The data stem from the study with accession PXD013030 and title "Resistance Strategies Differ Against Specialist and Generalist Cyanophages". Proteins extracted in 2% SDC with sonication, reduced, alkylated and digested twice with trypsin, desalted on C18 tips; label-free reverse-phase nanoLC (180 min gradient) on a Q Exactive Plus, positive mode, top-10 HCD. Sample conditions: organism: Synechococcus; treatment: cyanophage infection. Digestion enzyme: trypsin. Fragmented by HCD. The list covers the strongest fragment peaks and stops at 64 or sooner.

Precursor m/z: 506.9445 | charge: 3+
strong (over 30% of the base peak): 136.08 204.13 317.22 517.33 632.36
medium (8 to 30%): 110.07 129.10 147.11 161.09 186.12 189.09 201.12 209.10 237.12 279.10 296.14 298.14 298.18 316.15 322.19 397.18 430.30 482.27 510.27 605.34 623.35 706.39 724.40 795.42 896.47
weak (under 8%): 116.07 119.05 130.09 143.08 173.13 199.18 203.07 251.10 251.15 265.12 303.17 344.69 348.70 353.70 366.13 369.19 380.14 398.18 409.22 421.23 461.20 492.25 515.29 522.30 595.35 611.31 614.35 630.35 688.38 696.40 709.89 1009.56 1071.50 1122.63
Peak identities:
  136.08 immonium Y
  632.36 y6
  317.22 y3
  204.13 y2
  517.33 y5
  510.27 b5
  795.42 y7
  706.39 b7-H2O
  623.35 b6
  397.18 b4
  896.47 y8
  724.40 b7
  161.09 a2
  237.12 int TY-CO
  129.10 y1-H2O
  209.10 int AH
  430.30 y4
  110.07 immonium H
  147.11 y1
  296.14 int SAH
  605.34 b6-H2O
  316.15 int DSI
  322.19 int AHL
  279.10 int YD
  298.14 int DSI-H2O
  186.12 y2-H2O
  189.09 b2
  201.12 int SI
  482.27 a5
  369.19 a4
  130.09 y1-NH3
  173.13 int SI-CO
  1009.56 y9
  251.15 int HL
  492.25 b5-H2O
  353.70 b7-H2O^2
  409.22 int SAHL
  265.12 int TY
  595.35 a6
  366.13 int YDS
  380.14 int TYD
  203.07 int DS
  1122.63 y10
  303.17 b6-H2O^2
  614.35 y6-H2O
  251.10 int YD-CO
  696.40 a7
  630.35 y11^2
Ranked matches:
1. TSAHLLTYDSILGK [near certain]
PTMs: none; Chemical formula: C68H111N17O22; Mass error: +1.8 ppm; Matched intensity: 90%; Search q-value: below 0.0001; Measured neutral mass: 1517.812 Da; Residues whose order the peaks leave open: T1-S2